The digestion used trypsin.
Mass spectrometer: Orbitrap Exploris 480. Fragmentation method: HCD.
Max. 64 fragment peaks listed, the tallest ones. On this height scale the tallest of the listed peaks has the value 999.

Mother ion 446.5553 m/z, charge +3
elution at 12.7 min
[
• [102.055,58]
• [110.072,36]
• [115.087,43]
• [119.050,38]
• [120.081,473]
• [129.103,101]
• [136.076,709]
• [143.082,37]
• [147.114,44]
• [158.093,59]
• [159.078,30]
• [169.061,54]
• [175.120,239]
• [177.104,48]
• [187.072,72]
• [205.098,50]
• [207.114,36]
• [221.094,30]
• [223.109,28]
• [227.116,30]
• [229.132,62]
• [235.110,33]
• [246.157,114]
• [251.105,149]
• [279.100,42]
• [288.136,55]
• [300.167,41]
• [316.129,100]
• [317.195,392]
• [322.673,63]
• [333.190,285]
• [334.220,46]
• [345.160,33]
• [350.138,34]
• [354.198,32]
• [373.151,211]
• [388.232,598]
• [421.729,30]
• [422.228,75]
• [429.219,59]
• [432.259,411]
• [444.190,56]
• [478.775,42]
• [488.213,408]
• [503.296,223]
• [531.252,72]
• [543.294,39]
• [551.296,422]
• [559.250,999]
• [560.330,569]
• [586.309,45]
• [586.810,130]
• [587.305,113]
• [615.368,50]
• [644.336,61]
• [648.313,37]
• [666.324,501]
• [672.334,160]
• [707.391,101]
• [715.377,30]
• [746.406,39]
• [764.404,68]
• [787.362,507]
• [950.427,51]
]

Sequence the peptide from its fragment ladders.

The precursor at m/z 446.5553 with charge 3+ has a neutral mass of 1336.644 Da.

From the C-terminus, the y series, with water plus one proton (19.018) as its origin:
y1 175.120: +156.102 = R
y2 246.157: +71.037 = A
y3 317.195: +71.038 = A
y4 388.232: +71.037 = A
y5 551.296: +163.064 = Y
y6 666.324: +115.028 = D
Last y ion to whole peptide (MH+): 671.33 = an unread stretch

b series | from N-terminus | start H+ (1.007):
b ion 488.213: +487.206 = an unread stretch
b ion 559.250: +71.037 = A
b ion 672.334: +113.084 = L/I
b ion 787.362: +115.028 = D
b ion 950.427: +163.065 = Y

From these steps alone: <gap 487.206>ALDYAAAR. Read L as L or I.

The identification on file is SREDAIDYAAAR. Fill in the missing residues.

487.206 = SRED (calculated 487.203)
Calculated mass 1336.637 Da; observed 1336.644 Da.

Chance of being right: 0.99
Ion assignments:
175.120,y1
246.157,y2
317.195,y3
388.232,y4
551.296,y5
666.324,y6
488.213,b4
559.250,b5
672.334,b6
787.362,b7
950.427,b8
158.093,y1-17
229.132,y2-17
300.167,y3-17
648.313,y6-18
227.116,b2-17
531.252,a5
644.336,a6
115.087,int AA-28
143.082,int AA
207.114,int YA-28
235.110,int YA
251.105,int DY-28
279.100,int DY
350.138,int DYA
102.055,Imm-E
136.076,Imm-Y
Probable co-eluting peptide: EGFGAVSAR/2 at m/z 447.23, with b2 187.072, y3 333.190, y4 432.259, y5 503.296, y7 707.391, y8 764.404